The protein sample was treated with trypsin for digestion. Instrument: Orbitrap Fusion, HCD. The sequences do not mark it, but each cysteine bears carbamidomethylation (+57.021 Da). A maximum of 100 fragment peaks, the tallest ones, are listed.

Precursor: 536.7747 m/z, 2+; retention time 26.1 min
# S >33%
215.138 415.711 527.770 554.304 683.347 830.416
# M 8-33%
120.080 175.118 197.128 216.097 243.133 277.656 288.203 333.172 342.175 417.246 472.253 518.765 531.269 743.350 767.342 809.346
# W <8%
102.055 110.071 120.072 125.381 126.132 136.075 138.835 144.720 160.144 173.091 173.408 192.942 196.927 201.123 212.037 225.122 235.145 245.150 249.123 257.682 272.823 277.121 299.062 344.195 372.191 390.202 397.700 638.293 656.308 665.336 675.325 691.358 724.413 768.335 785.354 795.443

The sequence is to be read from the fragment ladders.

For the precursor at m/z 536.7747 in charge state 2+, the neutral mass is 1071.535 Da.

y-ion series, C-terminus onward, starting at 19.018 (water plus a proton):
y1 175.118: +156.100 = R
y2 288.203: +113.085 = L/I
y3 417.246: +129.043 = E
y4 554.304: +137.058 = H
y5 683.347: +129.043 = E
y6 830.416: +147.069 = F
Subtract the last y ion from the whole peptide (MH+): 242.13 = a mass that would fit E + L/I, or K + N

b ladder (N-terminus first), start = proton (1.007):
b2 243.133: +242.126 = a mass that would fit E + L/I, or K + N
b3 390.202: +147.069 = F
b5 656.308: +266.106 = a mass that would fit E + H
Between the last b ion and the whole peptide (MH+ - H2O): 398.22 = a gap, left open

Sequence with mass gaps: [242.126]FEHELR. L = Leu or Ile.

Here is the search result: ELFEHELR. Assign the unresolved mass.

242.126 Da is EL, whose residues add up to 242.127.
The peptide's calculated mass is 1071.535 Da.

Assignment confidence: 99%
Interpreted peaks: parent-H2O++ (527.770), y6 (830.416), y4 (554.304), y5 (683.347), a2 (215.138), y6++ (415.711), y2 (288.203), Imm-F (120.080), y4++ (277.656), b2 (243.133), y3 (417.246), y7++ (472.253), y1 (175.118), b6-H2O (767.342), y5++ (342.175), y5-H2O++ (333.172), b2-H2O (225.122), b3-H2O (372.191), b5-H2O (638.293), Imm-H (110.071), b5 (656.308), internal FE (277.121), b3 (390.202), y5-H2O (665.336), internal FE-CO (249.123), a1 (102.055)